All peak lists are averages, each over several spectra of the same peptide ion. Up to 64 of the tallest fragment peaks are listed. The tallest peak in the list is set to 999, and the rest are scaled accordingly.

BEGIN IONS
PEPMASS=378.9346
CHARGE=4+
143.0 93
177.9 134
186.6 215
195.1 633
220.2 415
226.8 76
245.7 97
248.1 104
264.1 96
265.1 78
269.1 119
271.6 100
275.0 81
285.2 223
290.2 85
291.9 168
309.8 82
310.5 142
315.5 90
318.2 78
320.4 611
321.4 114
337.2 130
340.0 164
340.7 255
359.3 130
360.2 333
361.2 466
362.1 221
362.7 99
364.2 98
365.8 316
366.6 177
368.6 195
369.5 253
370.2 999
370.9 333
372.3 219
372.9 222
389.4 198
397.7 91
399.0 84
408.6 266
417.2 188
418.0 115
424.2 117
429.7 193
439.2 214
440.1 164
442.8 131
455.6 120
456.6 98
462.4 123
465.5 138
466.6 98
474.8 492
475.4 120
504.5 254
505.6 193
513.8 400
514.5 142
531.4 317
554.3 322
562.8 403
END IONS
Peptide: RKS[+79.9663]LDNTNDNKK
Estimated confidence: 99%
Also possible: none
Molecular formula: C57H102N21O25P | Calculated monoisotopic mass: 1511.7093 Da | Explained intensity: 17% | Backbone bonds with an ion: 6 of 11 | Stretches of unproven order: R1-K2, D5-N6, T7-N8, N10-K12
Fragment matches: 226.8 [b3++], 285.2 [b2], 360.2 [y6++], 389.4 [y3], 474.8 [y8++], 504.5 [y4], 531.4 [y9++], 562.8 [b9++]

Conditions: The origin of the sample is Plasmodium falciparum. The fragments were produced by CID. Expect fragment mass errors of up to 0.5 m/z.